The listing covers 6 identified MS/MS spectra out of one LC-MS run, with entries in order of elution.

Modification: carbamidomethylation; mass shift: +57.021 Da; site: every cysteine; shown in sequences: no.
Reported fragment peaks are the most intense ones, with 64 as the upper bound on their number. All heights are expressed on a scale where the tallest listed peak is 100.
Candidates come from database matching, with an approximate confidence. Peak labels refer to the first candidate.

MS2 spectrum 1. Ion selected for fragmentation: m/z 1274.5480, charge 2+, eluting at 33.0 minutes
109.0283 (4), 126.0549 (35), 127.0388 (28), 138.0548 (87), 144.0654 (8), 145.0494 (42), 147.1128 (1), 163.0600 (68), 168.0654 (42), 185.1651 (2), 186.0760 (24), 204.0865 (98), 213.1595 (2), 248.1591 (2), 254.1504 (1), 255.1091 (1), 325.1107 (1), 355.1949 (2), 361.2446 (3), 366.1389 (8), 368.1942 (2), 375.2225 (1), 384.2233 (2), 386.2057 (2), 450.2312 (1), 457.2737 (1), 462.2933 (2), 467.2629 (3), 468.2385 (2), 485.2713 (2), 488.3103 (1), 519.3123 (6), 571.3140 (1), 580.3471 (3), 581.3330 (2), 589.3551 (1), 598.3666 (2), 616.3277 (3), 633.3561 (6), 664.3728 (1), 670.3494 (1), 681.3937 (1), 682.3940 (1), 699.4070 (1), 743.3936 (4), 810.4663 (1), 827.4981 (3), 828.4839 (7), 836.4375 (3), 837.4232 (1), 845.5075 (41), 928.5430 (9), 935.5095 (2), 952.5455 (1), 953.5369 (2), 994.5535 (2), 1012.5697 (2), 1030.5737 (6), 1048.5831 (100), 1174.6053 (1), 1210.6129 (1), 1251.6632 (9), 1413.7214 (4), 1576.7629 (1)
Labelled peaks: 138.05 -> ox HexNAc fragment; 144.07 -> ox HexNAc fragment; 147.11 -> y1+; 168.07 -> ox HexNAc-2H2O; 185.17 -> a2+; 186.08 -> ox HexNAc-H2O; 204.09 -> ox HexNAc; 213.16 -> b2+; 248.16 -> y2+; 361.24 -> y3+; 366.14 -> ox HexHexNAc; 384.22 -> b4+; 386.21 -> internal NGTL; 457.27 -> a5+; 462.29 -> y4+; 467.26 -> b5-H2O+; 485.27 -> b5+; 519.31 -> y5+; 580.35 -> b6-H2O+; 581.33 -> b6-NH3+; 616.33 -> y6-NH3+; 633.36 -> y6+; 681.39 -> b7-H2O+; 699.41 -> b7+; 845.51 -> Y0+; 1048.58 -> Y1+; 1251.66 -> Y2+; 1413.72 -> Y3+
Top hit: IVN[+1702.5813]GTLTK
Probability: 90%
Alternatives: -
Modifications: an N-glycan of composition HexNAc2Hex8 on N3; Calculated monoisotopic mass: 2547.0832 Da; From protein: Vitamin K-dependent protein C (Proc, P33587)

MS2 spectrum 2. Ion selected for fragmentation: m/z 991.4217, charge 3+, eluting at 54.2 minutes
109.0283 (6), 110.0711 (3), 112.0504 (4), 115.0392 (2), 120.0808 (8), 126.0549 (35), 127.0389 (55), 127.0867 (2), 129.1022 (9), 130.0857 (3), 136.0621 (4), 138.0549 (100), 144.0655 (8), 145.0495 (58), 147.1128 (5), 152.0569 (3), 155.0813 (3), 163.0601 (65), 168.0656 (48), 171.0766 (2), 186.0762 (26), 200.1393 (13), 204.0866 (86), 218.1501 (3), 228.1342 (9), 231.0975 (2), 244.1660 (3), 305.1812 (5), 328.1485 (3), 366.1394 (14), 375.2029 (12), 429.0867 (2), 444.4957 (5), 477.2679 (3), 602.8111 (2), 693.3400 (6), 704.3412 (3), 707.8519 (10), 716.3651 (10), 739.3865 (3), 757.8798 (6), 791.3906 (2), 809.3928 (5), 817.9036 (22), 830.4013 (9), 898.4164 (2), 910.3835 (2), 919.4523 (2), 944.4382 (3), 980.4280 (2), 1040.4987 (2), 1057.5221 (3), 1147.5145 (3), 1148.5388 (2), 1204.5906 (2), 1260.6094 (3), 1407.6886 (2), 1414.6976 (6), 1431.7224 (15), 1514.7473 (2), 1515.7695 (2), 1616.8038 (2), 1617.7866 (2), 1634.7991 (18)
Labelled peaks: 110.07 -> imm H; 120.08 -> imm F; 129.10 -> y1-H2O+; 130.09 -> y1-NH3+; 138.05 -> ox HexNAc fragment; 144.07 -> ox HexNAc fragment; 147.11 -> y1+; 168.07 -> ox HexNAc-2H2O; 186.08 -> ox HexNAc-H2O; 200.14 -> a2+; 204.09 -> ox HexNAc; 218.15 -> y2+; 228.13 -> b2+; 231.10 -> internal ET; 305.18 -> y3+; 366.14 -> ox HexHexNAc; 375.20 -> b3+; 477.27 -> y5+; 602.81 -> y11++; 693.34 -> y7+; 716.37 -> Y0++; 739.39 -> b6+; 809.39 -> b7-NH3+; 817.90 -> Y1++; 830.40 -> y8+; 919.45 -> Y2++; 944.44 -> y9+; 1040.50 -> y10-NH3+; 1057.52 -> y10+; 1204.59 -> y11+; 1431.72 -> Y0+; 1634.80 -> Y1+
Top hit: NLFLN[+1540.5285]HSETASAK
Probability: 90%
Alternatives: -
Modifications: an N-glycan of composition HexNAc2Hex7 on N5; Calculated monoisotopic mass: 2971.2439 Da; From protein: Haptoglobin (Hp, Q61646)

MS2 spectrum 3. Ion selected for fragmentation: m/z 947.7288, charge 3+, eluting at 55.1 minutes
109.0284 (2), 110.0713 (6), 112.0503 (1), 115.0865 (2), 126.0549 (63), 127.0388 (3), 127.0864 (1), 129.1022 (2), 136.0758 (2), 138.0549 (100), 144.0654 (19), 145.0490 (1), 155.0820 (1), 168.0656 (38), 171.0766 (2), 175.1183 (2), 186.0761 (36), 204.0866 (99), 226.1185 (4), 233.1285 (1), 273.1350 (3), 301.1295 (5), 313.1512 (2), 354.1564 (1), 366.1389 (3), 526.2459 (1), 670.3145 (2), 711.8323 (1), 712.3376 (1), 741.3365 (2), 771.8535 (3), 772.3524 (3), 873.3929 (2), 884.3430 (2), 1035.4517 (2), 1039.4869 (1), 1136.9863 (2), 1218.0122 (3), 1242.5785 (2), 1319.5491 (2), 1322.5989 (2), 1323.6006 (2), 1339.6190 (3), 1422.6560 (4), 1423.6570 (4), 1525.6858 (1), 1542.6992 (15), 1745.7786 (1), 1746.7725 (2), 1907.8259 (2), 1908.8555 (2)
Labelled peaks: 110.07 -> imm H; 136.08 -> imm Y; 138.05 -> ox HexNAc fragment; 144.07 -> ox HexNAc fragment; 168.07 -> ox HexNAc-2H2O; 175.12 -> y1+; 186.08 -> ox HexNAc-H2O; 204.09 -> ox HexNAc; 273.14 -> a2+; 301.13 -> b2+; 354.16 -> b3-H2O+; 366.14 -> ox HexHexNAc; 526.25 -> y4+; 670.31 -> Y0++; 741.34 -> y6+; 771.85 -> Y1++; 772.35 -> Y1++ M+1; 873.39 -> Y2++; 1035.45 -> Y4++; 1039.49 -> y9+; 1339.62 -> Y0+; 1542.70 -> Y1+; 1745.78 -> Y2+; 1746.77 -> Y2+ M+1; 1907.83 -> Y3+
Top hit: HYAN[+1501.5553]ITNGMYR
Probability: 90%
Alternatives: -
Modifications: an N-glycan of composition HexNAc5Hex3 on N4; Calculated monoisotopic mass: 2840.1692 Da; From protein: N-fatty-acyl-amino acid synthase/hydrolase PM20D1 (Pm20d1, Q8C165)

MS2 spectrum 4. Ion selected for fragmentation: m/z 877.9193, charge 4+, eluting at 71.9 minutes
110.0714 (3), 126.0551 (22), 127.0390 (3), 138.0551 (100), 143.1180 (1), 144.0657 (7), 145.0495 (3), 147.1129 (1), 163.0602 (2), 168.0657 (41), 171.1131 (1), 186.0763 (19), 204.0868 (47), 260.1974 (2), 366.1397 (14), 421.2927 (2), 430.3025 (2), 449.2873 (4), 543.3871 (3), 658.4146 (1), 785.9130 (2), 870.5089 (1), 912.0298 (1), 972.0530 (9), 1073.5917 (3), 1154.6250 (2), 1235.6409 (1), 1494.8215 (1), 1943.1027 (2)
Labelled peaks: 110.07 -> imm H; 138.06 -> ox HexNAc fragment; 143.12 -> internal IG-CO; 144.07 -> ox HexNAc fragment; 147.11 -> y1+; 168.07 -> ox HexNAc-2H2O; 171.11 -> internal IG; 186.08 -> ox HexNAc-H2O; 204.09 -> ox HexNAc; 260.20 -> y2+; 366.14 -> ox HexHexNAc; 421.29 -> a4+; 430.30 -> y4+; 449.29 -> b4+; 543.39 -> y5+; 658.41 -> y6+; 870.51 -> Y0++; 972.05 -> Y1++; 1073.59 -> Y2++; 1154.63 -> Y3++; 1235.64 -> Y4++; 1943.10 -> Y1+
Top hit: VVLHPNHSVVDIGLIK, glycosylated (about 1769 Da of glycan, composition uncertain)
Probability: 90%
Alternatives: -

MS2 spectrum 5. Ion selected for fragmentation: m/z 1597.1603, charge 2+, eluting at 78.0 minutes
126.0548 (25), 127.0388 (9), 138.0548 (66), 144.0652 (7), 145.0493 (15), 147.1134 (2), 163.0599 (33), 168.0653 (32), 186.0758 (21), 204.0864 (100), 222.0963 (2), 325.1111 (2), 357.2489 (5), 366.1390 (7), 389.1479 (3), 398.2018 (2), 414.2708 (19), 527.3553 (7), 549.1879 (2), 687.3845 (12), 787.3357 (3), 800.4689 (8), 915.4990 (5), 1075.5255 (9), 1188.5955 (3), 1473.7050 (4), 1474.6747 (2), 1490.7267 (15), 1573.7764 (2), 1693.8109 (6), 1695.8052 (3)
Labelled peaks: 138.05 -> ox HexNAc fragment; 144.07 -> ox HexNAc fragment; 147.11 -> y1+; 168.07 -> ox HexNAc-2H2O; 186.08 -> ox HexNAc-H2O; 204.09 -> ox HexNAc; 357.25 -> y3+; 366.14 -> ox HexHexNAc; 389.15 -> internal LCD; 398.20 -> b4-H2O+; 414.27 -> y4+; 527.36 -> y5+; 687.38 -> y6+; 787.34 -> b7-NH3+; 800.47 -> y7+; 915.50 -> y8+; 1075.53 -> y9+; 1490.73 -> Y0+; 1693.81 -> Y1+
Top hit: N[+1702.5813]STLCDLCIGPLK
Probability: 90%
Alternatives: -
Modifications: an N-glycan of composition HexNAc2Hex8 on N1; Calculated monoisotopic mass: 3192.3082 Da

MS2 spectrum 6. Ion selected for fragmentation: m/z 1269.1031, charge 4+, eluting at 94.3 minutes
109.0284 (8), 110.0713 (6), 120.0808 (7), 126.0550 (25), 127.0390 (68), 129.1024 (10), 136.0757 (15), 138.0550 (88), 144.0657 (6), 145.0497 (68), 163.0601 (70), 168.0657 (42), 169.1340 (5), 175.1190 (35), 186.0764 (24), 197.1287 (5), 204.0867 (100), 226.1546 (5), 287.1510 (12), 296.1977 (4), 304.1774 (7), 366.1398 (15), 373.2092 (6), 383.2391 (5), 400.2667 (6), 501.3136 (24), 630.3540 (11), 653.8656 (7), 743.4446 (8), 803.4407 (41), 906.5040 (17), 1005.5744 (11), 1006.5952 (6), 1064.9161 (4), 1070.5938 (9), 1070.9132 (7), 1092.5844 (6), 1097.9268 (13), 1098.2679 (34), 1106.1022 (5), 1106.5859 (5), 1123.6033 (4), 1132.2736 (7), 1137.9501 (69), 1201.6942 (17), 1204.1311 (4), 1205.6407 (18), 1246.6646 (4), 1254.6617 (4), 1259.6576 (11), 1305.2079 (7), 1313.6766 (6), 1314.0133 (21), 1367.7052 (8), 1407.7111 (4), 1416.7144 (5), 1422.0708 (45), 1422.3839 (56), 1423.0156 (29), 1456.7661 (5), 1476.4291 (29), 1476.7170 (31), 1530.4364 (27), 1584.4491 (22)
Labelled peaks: 120.08 -> imm F; 136.08 -> imm Y; 138.06 -> ox HexNAc fragment; 144.07 -> ox HexNAc fragment; 168.07 -> ox HexNAc-2H2O; 169.13 -> internal PV-CO; 175.12 -> y1+; 186.08 -> ox HexNAc-H2O; 197.13 -> internal PV; 204.09 -> ox HexNAc; 226.15 -> internal PK; 287.15 -> b2-NH3+; 296.20 -> internal PVV; 304.18 -> b2+; 366.14 -> ox HexHexNAc; 383.24 -> y3-NH3+; 400.27 -> y3+; 501.31 -> y4+; 630.35 -> y5+; 653.87 -> b11++; 743.44 -> y6+; 803.44 -> b7+; 906.50 -> y7+; 1005.57 -> y8+; 1137.95 -> Y1+++; 1201.69 -> y10+; 1205.64 -> Y2+++; 1259.66 -> Y3+++; 1313.68 -> Y4+++; 1314.01 -> Y4+++ M+1; 1367.71 -> Y5+++
Top hit: FRVVSVDISFRPLN[+1864.6342]ETFPVVYIETPKR
Probability: 90%
Alternatives: -
Modifications: an N-glycan of composition HexNAc2Hex9 on N14; Calculated monoisotopic mass: 5072.3786 Da; From protein: Pregnancy zone protein (Pzp, Q61838)

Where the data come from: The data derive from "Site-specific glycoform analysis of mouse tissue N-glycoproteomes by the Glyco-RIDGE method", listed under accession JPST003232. The sample was sourced from Mus musculus. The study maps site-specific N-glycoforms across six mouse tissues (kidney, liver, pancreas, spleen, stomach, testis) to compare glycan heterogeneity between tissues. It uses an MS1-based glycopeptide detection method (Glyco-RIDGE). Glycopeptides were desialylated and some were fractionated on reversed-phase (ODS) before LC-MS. Tissue proteins digested, glycopeptides enriched and desialylated (sialidase), optionally fractionated on ODS; analysed on monolithic column nanoLC with LTQ Orbitrap Velos, data-dependent HCD. Conditions of this sample: material: liver. The protease used was trypsin. Instrument of acquisition: LTQ Orbitrap Velos.